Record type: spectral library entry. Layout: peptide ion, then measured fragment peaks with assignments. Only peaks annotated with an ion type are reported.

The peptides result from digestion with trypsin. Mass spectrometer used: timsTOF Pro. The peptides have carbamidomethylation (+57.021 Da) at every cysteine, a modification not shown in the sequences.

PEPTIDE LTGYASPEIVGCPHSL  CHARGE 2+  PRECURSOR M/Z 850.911
254.15	60	b3-H2O
393.18	92	TGYA internal
407.23	141	a4
435.22	90	b4
453.25	92	y4
506.25	160	b5
565.29	99	a6
575.28	210	b6-H2O
593.29	171	b6
613.27	40	y5
656.30	38	PEIVGC internal
670.29	281	y6
769.36	330	y7
794.37	59	y15^2+
819.39	156	b8
841.91	74	prec-H2O^2+
882.44	180	y8
932.47	65	b9
1011.49	54	y9
1031.54	191	b10
1088.55	46	b11
1108.54	999	y10
1195.58	339	y11
1266.61	178	y12
1429.66	50	y13
1486.71	195	y14
1551.70	66	b15-H2O
1700.82	924	prec
Confidence: 0.99

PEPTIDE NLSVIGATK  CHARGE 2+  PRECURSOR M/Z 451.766
228.13	14	b2
297.16	42	b3-H2O
315.17	20	b3
319.19	32	y3
376.22	227	y4
396.22	16	b4-H2O
471.29	34	y5-H2O
489.30	291	y5
588.37	265	y6
657.39	69	y7-H2O
675.40	999	y7
788.49	48	y8
Confidence: 0.99

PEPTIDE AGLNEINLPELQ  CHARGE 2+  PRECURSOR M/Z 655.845
227.10	51	PE internal
260.16	85	y2
356.19	48	b4
454.23	48	NLPE internal
485.23	253	b5
486.25	999	y4
570.32	66	a6
581.29	72	b6-NH3
598.32	133	b6
694.36	45	b7-H2O
695.33	129	b7-NH3
696.36	75	y6-NH3
712.36	307	b7
797.45	85	a8
808.41	411	b8-NH3
825.44	622	b8
1051.54	299	b10
1164.63	69	b11
1165.63	89	b11 M+1
Confidence: 0.99

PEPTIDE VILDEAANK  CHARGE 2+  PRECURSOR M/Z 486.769
261.15	52	y2
315.16	21	y3-NH3
316.11	16	DEA internal
332.19	27	y3
386.20	19	y4-NH3
387.15	32	DEAA internal
429.19	33	LDEA internal
514.27	16	y5-H2O
532.27	103	y5
647.29	410	y6
760.38	999	y7
873.46	156	y8
Confidence: 0.99

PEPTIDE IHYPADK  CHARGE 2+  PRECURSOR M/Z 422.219
251.15	106	b2
262.14	278	y2
414.21	233	b3
430.23	728	y4
447.18	82	YPAD internal
469.22	158	HYPA internal
575.28	313	y5-H2O
593.29	999	y5
730.35	625	y6
Confidence: 0.85